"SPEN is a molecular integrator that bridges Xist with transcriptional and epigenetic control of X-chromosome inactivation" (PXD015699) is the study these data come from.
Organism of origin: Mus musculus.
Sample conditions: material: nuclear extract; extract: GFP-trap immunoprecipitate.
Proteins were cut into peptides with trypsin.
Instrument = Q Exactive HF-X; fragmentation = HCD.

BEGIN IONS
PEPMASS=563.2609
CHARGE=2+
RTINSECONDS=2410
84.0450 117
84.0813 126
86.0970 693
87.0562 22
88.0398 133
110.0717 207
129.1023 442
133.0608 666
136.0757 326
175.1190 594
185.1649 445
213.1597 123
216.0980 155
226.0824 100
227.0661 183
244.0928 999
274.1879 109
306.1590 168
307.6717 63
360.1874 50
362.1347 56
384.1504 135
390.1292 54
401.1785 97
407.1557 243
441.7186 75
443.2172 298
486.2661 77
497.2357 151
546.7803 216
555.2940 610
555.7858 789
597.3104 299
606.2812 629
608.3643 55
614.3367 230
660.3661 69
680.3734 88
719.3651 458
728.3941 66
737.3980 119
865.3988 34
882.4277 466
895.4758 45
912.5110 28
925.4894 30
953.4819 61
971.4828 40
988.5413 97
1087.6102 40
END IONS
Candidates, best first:
1. DQYLYHMR (confidence 0.99)
Error: -0.1 ppm | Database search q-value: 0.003 | Organism: Mus musculus | Measured neutral mass: 1124.507 Da | Order not shown by the fragments: D1-Q2
Peak identities: y1 = 175.1190; y2 = 306.1590; y3 = 443.2172; y4 = 606.2812; y5 = 719.3651; y5++ = 360.1874; y6 = 882.4277; y6++ = 441.7186; b2 = 244.0928; b3 = 407.1557; y6-NH3 = 865.3988; y7-NH3++ = 497.2357; b2-H2O = 226.0824; b2-NH3 = 227.0661; b3-NH3 = 390.1292; a1 = 88.0398; a2 = 216.0980; imm(Q-NH3) = 84.0450; imm(L/I) = 86.0970; imm(H) = 110.0717; imm(Y) = 136.0757